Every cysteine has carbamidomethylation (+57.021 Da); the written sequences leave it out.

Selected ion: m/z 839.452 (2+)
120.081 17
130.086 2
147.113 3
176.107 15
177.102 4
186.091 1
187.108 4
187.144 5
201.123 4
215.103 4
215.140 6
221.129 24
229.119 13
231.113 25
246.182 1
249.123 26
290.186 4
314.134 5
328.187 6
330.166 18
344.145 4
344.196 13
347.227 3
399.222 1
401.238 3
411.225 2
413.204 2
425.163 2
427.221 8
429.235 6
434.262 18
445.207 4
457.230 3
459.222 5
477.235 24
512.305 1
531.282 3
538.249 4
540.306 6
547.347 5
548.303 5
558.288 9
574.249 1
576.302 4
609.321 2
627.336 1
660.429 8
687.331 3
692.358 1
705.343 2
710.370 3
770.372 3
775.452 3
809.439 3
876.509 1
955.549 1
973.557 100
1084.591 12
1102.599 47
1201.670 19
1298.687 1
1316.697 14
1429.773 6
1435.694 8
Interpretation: FTLDVEPTDLISTVK
Conf.: 99%
Mods: none
Elemental formula: C76H124N16O26
Theoretical neutral mass: 1676.8873 Da
Neutral mass: 1676.889 Da
What each peak is: {"y1": 147.113, "y2": 246.182, "y3": 347.227, "y4": 434.262, "y5": 547.347, "y6": 660.429, "y7": 775.452, "y8": 876.509, "y9": 973.557, "y10": 1102.599, "y11": 1201.670, "y12": 1316.697, "y13": 1429.773, "b2": 249.123, "b4": 477.235, "b5": 576.302, "b6": 705.343, "y1-NH3": 130.086, "y9-H2O": 955.549, "y10-H2O": 1084.591, "y12-H2O": 1298.687, "b2-H2O": 231.113, "b3-H2O": 344.196, "b4-H2O": 459.222, "b5-H2O": 558.288, "b6-H2O": 687.331, "a2": 221.129, "int. DV-CO": 187.108, "int. TL-CO": 187.144, "int. IS": 201.123, "int. DV": 215.103, "int. TL": 215.140, "int. LD": 229.119, "int. PTD": 314.134, "int. LDV": 328.187, "int. TLD": 330.166, "int. DVE": 344.145, "int. ISTV": 401.238, "int. VEPT": 427.221, "int. TLDV": 429.235, "int. LDVE": 457.230, "int. PTDLI": 540.306, "int. PTDLIS": 627.336, "imm(F)": 120.081}

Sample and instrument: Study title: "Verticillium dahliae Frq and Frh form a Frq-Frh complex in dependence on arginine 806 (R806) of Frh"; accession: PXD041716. Taxonomy: Verticillium dahliae JR2. Recorded for this sample: strain: JR2; material: mycelium; medium: simulated xylem medium; time: 2 days; extract: GFP pull-down eluate. Digestion was done with trypsin. The spectra were recorded on Q Exactive HF. Fragment m/z values are singly charged equivalents where a charge could be assigned, and as recorded otherwise.